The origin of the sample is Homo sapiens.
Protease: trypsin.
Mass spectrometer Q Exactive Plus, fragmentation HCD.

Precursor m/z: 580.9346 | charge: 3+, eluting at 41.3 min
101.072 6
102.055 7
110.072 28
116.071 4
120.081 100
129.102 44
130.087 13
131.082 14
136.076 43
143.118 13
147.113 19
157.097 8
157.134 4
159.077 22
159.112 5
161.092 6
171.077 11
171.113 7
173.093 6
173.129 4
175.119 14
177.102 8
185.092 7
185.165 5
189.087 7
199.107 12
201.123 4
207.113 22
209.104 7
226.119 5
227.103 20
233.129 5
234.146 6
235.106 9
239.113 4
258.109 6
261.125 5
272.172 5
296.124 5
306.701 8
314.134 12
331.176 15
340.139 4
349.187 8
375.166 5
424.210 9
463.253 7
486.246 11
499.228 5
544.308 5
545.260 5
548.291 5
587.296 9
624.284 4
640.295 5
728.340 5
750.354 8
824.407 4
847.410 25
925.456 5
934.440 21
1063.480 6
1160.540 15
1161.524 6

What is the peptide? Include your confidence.
#1 TGFSTSPESPYTHW(ox)K [90%]

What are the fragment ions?
* 102.055 = immonium E
* 110.072 = immonium H
* 120.081 = immonium F
* 129.102 = y1-H2O
* 130.087 = y1-NH3
* 131.082 = a2
* 136.076 = immonium Y
* 147.113 = y1
* 157.097 = internal SP-CO
* 159.077 = b2
* 161.092 = internal ST-CO
* 171.077 = internal ST-H2O
* 185.092 = internal SP
* 189.087 = internal ST
* 199.107 = internal PE-CO
* 207.113 = internal FS-CO
* 227.103 = internal PE
* 233.129 = internal PY-CO
* 235.106 = internal FS
* 239.113 = internal TH
* 261.125 = internal PY
* 296.124 = internal SPE-H2O
* 314.134 = internal SPE
* 331.176 = y2-H2O
* 340.139 = internal HW(ox)
* 349.187 = y2
* 375.166 = b4-H2O
* 424.210 = y6^2
* 486.246 = y3
* 499.228 = internal PYTH
* 587.296 = y4
* 624.284 = y10^2
* 750.354 = y5
* 847.410 = y6
* 934.440 = y7
* 1063.480 = y8
* 1160.540 = y9

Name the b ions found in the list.
b2.

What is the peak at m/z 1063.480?
m/z 1063.480 represents y8, namely the last 8 residues (ESPYTHWK), charge 1+.